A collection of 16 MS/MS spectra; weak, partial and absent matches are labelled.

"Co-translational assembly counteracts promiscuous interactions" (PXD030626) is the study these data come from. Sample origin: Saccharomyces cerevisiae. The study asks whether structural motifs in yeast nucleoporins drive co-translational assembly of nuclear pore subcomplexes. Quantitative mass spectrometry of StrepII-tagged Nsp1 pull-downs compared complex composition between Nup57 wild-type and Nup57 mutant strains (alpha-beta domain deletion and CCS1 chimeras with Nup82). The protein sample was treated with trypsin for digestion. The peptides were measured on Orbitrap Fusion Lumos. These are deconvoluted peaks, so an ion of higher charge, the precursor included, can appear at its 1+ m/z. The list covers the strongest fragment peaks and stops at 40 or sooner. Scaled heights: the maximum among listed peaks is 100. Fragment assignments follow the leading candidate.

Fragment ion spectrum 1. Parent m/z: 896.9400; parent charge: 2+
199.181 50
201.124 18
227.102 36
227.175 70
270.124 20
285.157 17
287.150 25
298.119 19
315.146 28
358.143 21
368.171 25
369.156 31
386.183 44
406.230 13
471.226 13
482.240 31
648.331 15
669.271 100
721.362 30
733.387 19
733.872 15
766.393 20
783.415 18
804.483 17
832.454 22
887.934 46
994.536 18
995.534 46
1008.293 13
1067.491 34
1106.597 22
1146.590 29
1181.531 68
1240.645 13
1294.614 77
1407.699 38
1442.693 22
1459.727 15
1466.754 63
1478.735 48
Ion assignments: 669.271 y6, 1067.491 y10, 1181.531 y11 +N, 1294.614 y12 +I, 1407.699 y13 +I, 1478.735 y14 +A, 315.146 b2 +QW, 386.183 b3 +A, 783.415 b7, 1459.727 b13, 298.119 b2-NH3, 368.171 b3-H2O, 369.156 b3-NH3, 482.240 b4-NH3, 766.393 b7-NH3, 1106.597 b10-H2O, 1442.693 b13-NH3, 287.150 a2, 887.934 precursor-H2O++, 199.181 int(II-CO), 201.124 int(LS), 227.175 int(II), 285.157 int(ING)
What it could be:
#1 QWAIINGIIDPSELSD and a sodium ion in place of a proton (+21.982 Da), position not fixed by the fragments [fairly confident]
Neutral mass: 1791.865 Da

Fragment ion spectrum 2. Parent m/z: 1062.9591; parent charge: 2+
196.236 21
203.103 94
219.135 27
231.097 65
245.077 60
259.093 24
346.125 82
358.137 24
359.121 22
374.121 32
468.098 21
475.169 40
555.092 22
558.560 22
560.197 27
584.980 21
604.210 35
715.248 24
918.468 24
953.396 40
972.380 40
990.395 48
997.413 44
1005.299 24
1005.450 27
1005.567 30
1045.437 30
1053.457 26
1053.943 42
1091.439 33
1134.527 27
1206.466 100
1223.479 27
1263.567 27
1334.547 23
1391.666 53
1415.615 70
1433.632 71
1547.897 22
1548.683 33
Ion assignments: 219.135 y2 +SI, 1134.527 y10, 1263.567 y11 +E, 1391.666 y12 +K, 231.097 b2 +TE, 346.125 b3 +D, 475.169 b4 +E, 604.210 b5 +E, 990.395 b8 +EKE, 1091.439 b9 +T, 1206.466 b10 +D, 1433.632 b12 +KV, 953.396 b16++, 715.248 b6-H2O, 972.380 b8-H2O, 1415.615 b12-H2O, 203.103 a2, 1053.457 precursor-H2O++, 1053.943 precursor-NH3++, 245.077 int(ED), 259.093 int(EE), 359.121 int(NDE), 374.121 int(EDE)
What it could be:
#1 TEDEEEKETDKVNDENSI as its M+1 isotope [confident]
Intensity explained: 71%
Neutral mass: 2123.904 Da (M+1 peak)
Stretches of unproven order: T1-E2, K11-V12, N13-N16, S17-I18

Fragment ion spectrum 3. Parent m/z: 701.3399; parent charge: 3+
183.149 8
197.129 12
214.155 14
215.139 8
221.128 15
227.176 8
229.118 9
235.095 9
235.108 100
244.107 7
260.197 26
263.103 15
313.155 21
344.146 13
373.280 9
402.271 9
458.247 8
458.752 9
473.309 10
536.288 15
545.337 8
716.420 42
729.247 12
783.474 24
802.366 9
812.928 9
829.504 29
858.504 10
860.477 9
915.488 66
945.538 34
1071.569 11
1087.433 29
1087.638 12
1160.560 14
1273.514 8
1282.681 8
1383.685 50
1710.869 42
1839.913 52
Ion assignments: 260.197 y2 +LK, 373.280 y3 +I, 716.420 y6 +DDL, 829.504 y7 +L, 1839.913 y16, 263.103 b2 +DF, 729.247 b6, 1087.433 b10, 1273.514 b11 +W, 235.108 a2, 227.176 int(LI), 229.118 int(LD), 244.107 int(GW), 344.146 int(LDD)
What it could be:
#1 DFESNNISTGWLDDLILK, carrying a sodium ion in place of a proton (+21.982 Da) at an undetermined site [tentative]
Neutral mass: 2100.998 Da

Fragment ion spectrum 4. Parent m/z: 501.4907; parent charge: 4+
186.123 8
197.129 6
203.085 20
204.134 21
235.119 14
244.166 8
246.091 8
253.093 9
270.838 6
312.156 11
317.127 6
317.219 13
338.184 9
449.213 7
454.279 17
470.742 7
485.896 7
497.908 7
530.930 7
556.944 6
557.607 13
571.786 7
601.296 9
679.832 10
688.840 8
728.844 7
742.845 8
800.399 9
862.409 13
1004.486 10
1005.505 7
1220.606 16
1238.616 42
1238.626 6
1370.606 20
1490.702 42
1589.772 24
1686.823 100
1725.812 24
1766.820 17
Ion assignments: 204.134 y2 +GK, 317.219 y3 +I, 454.279 y4 +H, 1238.616 y12, 1490.702 y14 +DH, 1589.772 y15 +V, 1686.823 y16 +P, 203.085 b2 +AM, 317.127 b3 +N, 186.123 y2-H2O, 679.832 y13-NH3++, 197.129 int(PV), 235.119 int(HP), 246.091 int(MN), 253.093 int(DH), 312.156 int(PVD), 449.213 int(PVDH)
What it could be:
#1 AMNPVDHPHGGGNHQHIGK [confident]
Mass error: -0.2 ppm
Intensity explained: 61%
Neutral mass: 2001.934 Da
Stretches of unproven order: A1-M2, D6-H7, P8-Q15, G18-K19

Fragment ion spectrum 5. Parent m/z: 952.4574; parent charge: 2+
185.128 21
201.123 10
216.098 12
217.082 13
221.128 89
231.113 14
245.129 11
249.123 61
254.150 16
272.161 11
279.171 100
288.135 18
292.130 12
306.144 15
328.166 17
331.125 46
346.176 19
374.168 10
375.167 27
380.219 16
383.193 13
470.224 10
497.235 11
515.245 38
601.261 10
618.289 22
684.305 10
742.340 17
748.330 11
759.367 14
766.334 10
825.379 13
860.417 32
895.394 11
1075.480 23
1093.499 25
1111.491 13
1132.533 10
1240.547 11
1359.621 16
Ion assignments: 279.171 y2 +FL, 380.219 y3 +T, 185.128 b2 +AL, 272.161 b3 +S, 515.245 b5 +EN, 759.367 b7 +PF, 860.417 b8 +T, 1132.533 b11 +SAN, 254.150 b3-H2O, 383.193 b4-H2O, 497.235 b5-H2O, 742.340 b7-NH3, 1359.621 b14-H2O, 288.135 int(GFT-H2O), 292.130 int(SGF), 306.144 int(GFT), 328.166 int(PFT-H2O), 331.125 int(SEN), 346.176 int(PFT), 374.168 int(TSAN), 618.289 int(PFTSAN)
What it could be:
#1 ALSENPFTSANTSGFTFL [fairly confident]
Mass error: +0.2 ppm
Intensity explained: 55%
Neutral mass: 1902.900 Da
Stretches of unproven order: A1-L2, E4-N5, P6-F7, S9-N11, T12-F15, F17-L18

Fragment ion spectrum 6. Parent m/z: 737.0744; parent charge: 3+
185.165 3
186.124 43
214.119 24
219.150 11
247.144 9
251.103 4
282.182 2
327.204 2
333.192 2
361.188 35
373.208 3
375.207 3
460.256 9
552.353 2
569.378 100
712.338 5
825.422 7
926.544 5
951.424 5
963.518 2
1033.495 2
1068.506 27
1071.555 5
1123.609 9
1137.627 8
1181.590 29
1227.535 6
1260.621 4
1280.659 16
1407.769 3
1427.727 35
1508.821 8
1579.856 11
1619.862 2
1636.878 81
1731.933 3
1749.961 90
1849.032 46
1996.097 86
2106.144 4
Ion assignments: 569.378 y5, 1137.627 y10, 1407.769 y12 +NR, 1508.821 y13 +T, 1579.856 y14 +A, 1636.878 y15 +G, 1749.961 y16 +I, 1849.032 y17 +V, 1996.097 y18 +F, 214.119 b2 +NV, 361.188 b3 +F, 460.256 b4 +V, 552.353 y5-NH3, 1619.862 y15-NH3, 186.124 a2, 333.192 a3, 219.150 int(VF-CO), 247.144 int(VF), 282.182 int(PAI)
What it could be:
#1 NVFVIGATNRPDQIDPAILR [fairly confident]
Mass error: -0.1 ppm
Intensity explained: 76%
Neutral mass: 2208.201 Da
Stretches of unproven order: N1-V2, N9-R10, P11-D15, P16-R20

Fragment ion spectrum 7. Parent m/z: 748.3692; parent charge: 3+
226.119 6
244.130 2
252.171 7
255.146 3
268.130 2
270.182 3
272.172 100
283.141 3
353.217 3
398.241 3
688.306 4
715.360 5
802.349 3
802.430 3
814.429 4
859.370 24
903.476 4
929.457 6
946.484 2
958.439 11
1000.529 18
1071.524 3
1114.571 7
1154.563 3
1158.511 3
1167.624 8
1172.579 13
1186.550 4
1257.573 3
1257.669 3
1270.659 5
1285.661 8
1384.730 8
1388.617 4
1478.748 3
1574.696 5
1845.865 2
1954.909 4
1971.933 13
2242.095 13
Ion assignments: 272.172 y2 +PR, 688.306 y5 +WDD, 802.349 y6 +N, 859.370 y7 +G, 958.439 y8 +V, 1071.524 y9 +L, 1186.550 y10 +D, 1845.865 y15, 270.182 b2 +[+27.9949]-KL, 398.241 b3 +Q, 715.360 b5 +WM, 814.429 b6 +V, 929.457 b7 +D, 1172.579 b9 +KD, 1285.661 b10 +L, 1384.730 b11 +V, 1971.933 b16, 255.146 y2-NH3, 252.171 b2-H2O, 1154.563 b9-H2O, 1954.909 b16-NH3, 1257.669 a10, 244.130 int(DK)
What it could be:
#1 [+27.9949]-KLQWMVDKDLVGNWDDPR [fairly confident]
Mass error: +0.7 ppm
Intensity explained: 72%
Neutral mass: 2242.086 Da
Stretches of unproven order: K1-L2, W4-M5, W14-D16, P17-R18

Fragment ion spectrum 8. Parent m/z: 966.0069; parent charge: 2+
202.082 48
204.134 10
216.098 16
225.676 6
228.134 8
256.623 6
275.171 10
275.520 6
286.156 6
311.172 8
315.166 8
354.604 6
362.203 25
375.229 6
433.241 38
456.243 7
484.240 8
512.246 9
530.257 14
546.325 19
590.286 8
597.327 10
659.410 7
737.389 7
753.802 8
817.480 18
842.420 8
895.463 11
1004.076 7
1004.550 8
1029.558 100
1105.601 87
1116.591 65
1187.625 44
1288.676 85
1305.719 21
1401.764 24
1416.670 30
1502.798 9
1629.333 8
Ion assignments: 204.134 y2 +GK, 275.171 y3 +A, 362.203 y4 +S, 433.241 y5 +A, 546.325 y6 +I, 659.410 y7 +L, 817.480 y9 +GT, 1029.558 y11 +PD, 1116.591 y12 +S, 1187.625 y13 +A, 1288.676 y14 +T, 1401.764 y15 +L, 1502.798 y16 +T, 202.082 b2 +SN, 315.166 b3 +I, 530.257 b5 +NT, 512.246 b5-H2O, 216.098 int(NT), 228.134 int(NI), 484.240 int(PDGTL), 597.327 int(PDGTLI)
What it could be:
#1 SNINTLTASPDGTLIASAGK [confident]
Mass error: -0.8 ppm
Intensity explained: 69%
Neutral mass: 1929.999 Da
Stretches of unproven order: S1-N2, P10-D11, G12-T13, G19-K20

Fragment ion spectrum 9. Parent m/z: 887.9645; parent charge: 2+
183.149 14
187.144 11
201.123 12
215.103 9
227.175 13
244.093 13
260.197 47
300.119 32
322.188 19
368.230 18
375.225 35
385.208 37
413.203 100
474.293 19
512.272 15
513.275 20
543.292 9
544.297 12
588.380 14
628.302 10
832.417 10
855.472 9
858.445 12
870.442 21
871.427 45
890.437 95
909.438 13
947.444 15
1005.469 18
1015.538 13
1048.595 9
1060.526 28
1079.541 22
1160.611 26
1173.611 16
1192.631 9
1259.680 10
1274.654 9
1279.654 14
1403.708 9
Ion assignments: 909.438 y9, 1079.541 y11 +GI, 1192.631 y12 +L, 1279.654 y13 +S, 215.103 b2 +DV, 1015.538 y11-CH4SO
What it could be:
#1 DVAPLSLGIETAGGVM[+15.9949]TK [leaning]
Neutral mass: 1773.914 Da

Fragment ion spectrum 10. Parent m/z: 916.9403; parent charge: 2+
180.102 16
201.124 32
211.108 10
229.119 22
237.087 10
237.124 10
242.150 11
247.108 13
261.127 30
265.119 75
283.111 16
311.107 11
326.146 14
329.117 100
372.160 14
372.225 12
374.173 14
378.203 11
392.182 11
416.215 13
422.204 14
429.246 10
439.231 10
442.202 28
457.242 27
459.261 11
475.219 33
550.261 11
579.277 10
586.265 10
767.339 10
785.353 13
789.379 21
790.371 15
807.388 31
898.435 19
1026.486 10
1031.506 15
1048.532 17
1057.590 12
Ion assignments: 329.117 y2 +M[+15.9949]Y, 442.202 y3 +I, 785.353 y7, 898.435 y8 +L, 1026.486 y9 +Q, 229.119 b2 +EV, 392.182 b3 +Y, 807.388 b7, 1048.532 b9 +QL, 265.119 y2-CH4SO, 311.107 y2-H2O, 378.203 y3-CH4SO, 767.339 y7-H2O, 211.108 b2-H2O, 374.173 b3-H2O, 475.219 b4-H2O, 789.379 b7-H2O, 1031.506 b9-NH3, 201.124 a2, 242.150 int(LQ), 261.127 int(IM[+15.9949]), 416.215 int(TSNL)
What it could be:
#1 EVYTSNLQLGGTQIM[+15.9949]Y [fairly confident]
Mass error: -0.1 ppm
Intensity explained: 70%
Neutral mass: 1831.866 Da
Stretches of unproven order: E1-V2, T4-L7, G10-Q13, M15-Y16

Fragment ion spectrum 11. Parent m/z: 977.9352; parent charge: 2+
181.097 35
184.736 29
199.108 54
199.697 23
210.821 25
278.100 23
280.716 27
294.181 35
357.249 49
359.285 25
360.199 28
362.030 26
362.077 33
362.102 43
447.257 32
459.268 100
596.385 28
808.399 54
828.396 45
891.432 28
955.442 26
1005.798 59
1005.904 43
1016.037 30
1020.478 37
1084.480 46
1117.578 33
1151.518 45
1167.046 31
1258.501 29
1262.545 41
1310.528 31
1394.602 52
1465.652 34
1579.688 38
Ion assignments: 360.199 y3 +NAR, 459.268 y4 +V, 808.399 y7 +YAD, 955.442 y8 +M[+15.9949], 1084.480 y9 +E, 199.108 b2 +PT, 1310.528 b11, 891.432 y8-CH4SO, 1020.478 y9-CH4SO, 1151.518 y10-CH4SO, 1394.602 y12-CH4SO, 1579.688 y14-CH4SO, 181.097 b2-H2O, 294.181 b3-H2O
What it could be:
#1 PTINADQMEM[+15.9949]YADVNAR [fairly confident]
Mass error: -0.1 ppm
Intensity explained: 46%
Neutral mass: 1953.856 Da
Stretches of unproven order: P1-T2, I3-M8, A12-D13, N15-R17

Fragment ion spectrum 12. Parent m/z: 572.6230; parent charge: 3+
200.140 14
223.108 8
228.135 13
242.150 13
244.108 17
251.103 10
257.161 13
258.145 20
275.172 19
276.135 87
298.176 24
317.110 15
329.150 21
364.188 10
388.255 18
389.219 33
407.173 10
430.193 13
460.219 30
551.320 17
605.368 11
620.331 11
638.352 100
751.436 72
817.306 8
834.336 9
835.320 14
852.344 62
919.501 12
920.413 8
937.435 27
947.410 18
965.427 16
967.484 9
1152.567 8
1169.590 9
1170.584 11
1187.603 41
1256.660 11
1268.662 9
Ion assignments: no assignments
What it could be: not identified
Neutral mass: 1714.847 Da

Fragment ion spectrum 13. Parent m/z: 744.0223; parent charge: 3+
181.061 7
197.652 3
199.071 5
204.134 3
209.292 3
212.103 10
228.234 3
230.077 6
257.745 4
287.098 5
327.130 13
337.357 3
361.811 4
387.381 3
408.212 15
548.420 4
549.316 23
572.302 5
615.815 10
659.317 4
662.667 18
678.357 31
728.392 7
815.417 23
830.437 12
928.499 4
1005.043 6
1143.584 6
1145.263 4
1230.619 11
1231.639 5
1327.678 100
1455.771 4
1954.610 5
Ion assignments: 549.316 y4, 678.357 y5 +E, 815.417 y6 +H, 408.212 y6++, 928.499 y7 +L, 1143.584 y10 +GGT, 572.302 y10++, 1230.619 y11 +S, 615.815 y11++, 1327.678 y12 +P, 1455.771 y13 +K, 728.392 y13++, 830.437 y15++ +GF, 662.667 y18+++ +PND, 212.103 int(PN), 230.077 int(ND), 287.098 int(NDG), 327.130 int(DPN), 659.317 int(PNDGFK)
What it could be:
#1 EDPNDGFKPSGGTLHELNFR [fairly confident]
Mass error: +0.0 ppm
Intensity explained: 83%
Neutral mass: 2229.045 Da
Stretches of unproven order: E1-D2, P3-D5, G6-F7, G11-T13, L17-R20

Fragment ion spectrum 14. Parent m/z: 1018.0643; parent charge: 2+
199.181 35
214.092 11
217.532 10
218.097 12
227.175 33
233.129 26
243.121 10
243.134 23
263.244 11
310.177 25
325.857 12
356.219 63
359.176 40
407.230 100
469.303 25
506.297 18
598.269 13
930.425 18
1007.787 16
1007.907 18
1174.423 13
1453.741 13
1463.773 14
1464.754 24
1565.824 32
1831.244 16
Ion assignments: 310.177 y2 +YK, 407.230 y3 +P, 506.297 y4 +V, 1565.824 y13, 227.175 b2 +LL, 356.219 b3 +E, 469.303 b4 +L, 199.181 a2, 243.134 int(LE)
What it could be:
#1 LLELLNSIDEQFLVPYK as its M+1 isotope [fairly confident]
Intensity explained: 56%
Neutral mass: 2034.114 Da (M+1 peak)
Stretches of unproven order: L5-L13, Y16-K17

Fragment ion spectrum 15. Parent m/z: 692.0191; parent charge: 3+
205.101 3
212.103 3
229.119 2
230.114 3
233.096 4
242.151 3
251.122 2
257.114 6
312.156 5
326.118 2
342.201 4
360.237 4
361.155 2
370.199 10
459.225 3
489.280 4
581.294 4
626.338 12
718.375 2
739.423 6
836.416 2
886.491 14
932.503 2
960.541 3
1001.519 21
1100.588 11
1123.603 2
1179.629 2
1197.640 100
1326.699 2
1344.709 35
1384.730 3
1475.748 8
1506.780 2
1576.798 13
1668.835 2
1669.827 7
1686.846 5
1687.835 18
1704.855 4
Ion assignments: 360.237 y3 +GKR, 489.280 y4 +E, 626.338 y5 +H, 739.423 y6 +I, 886.491 y7 +F, 1001.519 y8 +D, 1100.588 y9 +V, 1197.640 y10 +P, 1344.709 y11 +F, 1475.748 y12 +M, 1576.798 y13 +T, 1704.855 y14 +Q, 257.114 b2 +[+27.9949]-DL, 370.199 b3 +L, 1179.629 y10-H2O, 1326.699 y11-H2O, 1686.846 y14-H2O, 1687.835 y14-NH3, 581.294 b5-H2O, 229.119 a2, 342.201 a3, 205.101 int(TM-CO), 212.103 int(QT-H2O), 230.114 int(QT), 233.096 int(TM), 242.151 int(LQ), 312.156 int(PVD), 361.155 int(QTM), 459.225 int(FPVD)
What it could be:
#1 [+27.9949]-DLLQTMFPVDFIHEGKR [fairly confident]
Mass error: +0.1 ppm
Intensity explained: 92%
Neutral mass: 2073.035 Da
Stretches of unproven order: D1-L2, G15-R17

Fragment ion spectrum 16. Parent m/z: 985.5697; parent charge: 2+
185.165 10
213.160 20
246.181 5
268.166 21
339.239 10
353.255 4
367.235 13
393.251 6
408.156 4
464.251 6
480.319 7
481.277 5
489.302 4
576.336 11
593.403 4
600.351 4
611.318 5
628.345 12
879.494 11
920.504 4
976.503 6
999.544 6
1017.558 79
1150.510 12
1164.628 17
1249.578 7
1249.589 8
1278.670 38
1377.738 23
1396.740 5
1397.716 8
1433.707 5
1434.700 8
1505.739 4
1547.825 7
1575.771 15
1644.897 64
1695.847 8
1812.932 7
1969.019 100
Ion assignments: 489.302 y4, 576.336 y5 +S, 920.504 y9, 1017.558 y10 +P, 1164.628 y11 +F, 1278.670 y12 +N, 1377.738 y13 +V, 1644.897 y16 +PGL, 879.494 y17++ +L, 213.160 b2 +LV, 480.319 b5 +LPG, 593.403 b6 +L, 999.544 y10-H2O, 185.165 a2, 268.166 int(LPG), 367.235 int(VLPG), 481.277 int(PGLVN), 628.345 int(PGLVNF)
What it could be:
#1 LVLPGLVNFPSSAVSLQTK [confident]
Mass error: +0.0 ppm
Intensity explained: 59%
Neutral mass: 1969.125 Da
Stretches of unproven order: L1-V2, P4-G5, S11-V14, L16-K19